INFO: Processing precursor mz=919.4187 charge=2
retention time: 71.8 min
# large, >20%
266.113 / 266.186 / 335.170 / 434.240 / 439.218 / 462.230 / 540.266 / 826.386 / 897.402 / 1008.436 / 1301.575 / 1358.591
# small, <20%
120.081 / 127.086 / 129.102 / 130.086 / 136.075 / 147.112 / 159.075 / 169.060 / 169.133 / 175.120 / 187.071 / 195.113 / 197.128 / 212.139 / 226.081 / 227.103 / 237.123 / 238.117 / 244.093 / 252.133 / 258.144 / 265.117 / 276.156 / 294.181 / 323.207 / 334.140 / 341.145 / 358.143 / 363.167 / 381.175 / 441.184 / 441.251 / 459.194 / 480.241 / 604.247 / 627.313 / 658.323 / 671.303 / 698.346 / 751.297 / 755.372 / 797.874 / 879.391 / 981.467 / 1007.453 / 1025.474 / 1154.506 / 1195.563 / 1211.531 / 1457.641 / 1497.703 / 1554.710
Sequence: EGPPVFE(+57.02)QPEMTYEK
Reliability: 75%
Precursor neutral mass: 1836.823 Da
Identified fragments:
y1: 147.112
y2: 276.156
y3: 439.218
y4: 540.266
y5: 671.303
y7: 897.402
y9: 1211.531
y10: 1358.591
y11: 1457.641
y12: 1554.710
y13²⁺: 826.386
b2: 187.071
b4: 381.175
b5: 480.241
b6: 627.313
y1-H2O: 129.102
y1-NH3: 130.086
y2-H2O: 258.144
y7-H2O: 879.391
y8-H2O: 1007.453
y8-NH3: 1008.436
b2-H2O: 169.060
b3-H2O: 266.113
b4-H2O: 363.167
b5-H2O: 462.230
a2: 159.075
int PV-CO: 169.133
int PP: 195.113
int PV: 197.128
int PE: 227.103
int TY-CO: 237.123
int GPP: 252.133
int TY: 265.117
int PPV: 294.181
int FE(+57.02): 334.140
int PEM: 358.143
int PPVF: 441.251
int PEMT: 459.194
int PVFE(+57.02)Q: 658.323
int PEMTYE: 751.297
int PPVFE(+57.02)Q: 755.372
imm F: 120.081
imm Y: 136.075

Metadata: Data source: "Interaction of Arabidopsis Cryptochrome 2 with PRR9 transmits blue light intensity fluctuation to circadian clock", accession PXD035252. The sample derives from Arabidopsis thaliana. Experimental condition: genotype: PRR9:PRR9-GFP transgenic; material: seedlings; treatment: blue light 40 µmol m-2 s-1; time: 5 h blue light from ZT0 (ZT5); medium: MS medium with 3% sucrose; extract: GFP-Trap immunoprecipitation of PRR9-GFP, on-bead trypsin digest. The peptides come from proteins digested with trypsin. Setup: Orbitrap Fusion Lumos, HCD.